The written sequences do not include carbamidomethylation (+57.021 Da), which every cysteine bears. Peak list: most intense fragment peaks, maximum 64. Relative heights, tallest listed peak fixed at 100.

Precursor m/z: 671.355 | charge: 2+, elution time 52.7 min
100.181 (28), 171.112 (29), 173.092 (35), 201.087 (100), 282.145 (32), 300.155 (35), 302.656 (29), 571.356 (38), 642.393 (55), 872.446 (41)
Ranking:
#1 EAVAVDDAPTVVR, probability 90%
Elemental formula: C57H96N16O21; Matched intensity: 86%; Bonds covered: 5 of 12; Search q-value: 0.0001
Matched peaks: internal-AV = 171.112; a2 = 173.092; b2 = 201.087; b3-H2O = 282.145; b3 = 300.155; y5 = 571.356; y6 = 642.393; y8 = 872.446

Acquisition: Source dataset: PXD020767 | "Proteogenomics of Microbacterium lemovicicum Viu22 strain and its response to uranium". Taxonomy: Microbacterium sp. LEw-1055. Conditions of this sample: strain: Viu22. The digest was prepared with trypsin. Spectra were acquired on Q Exactive HF.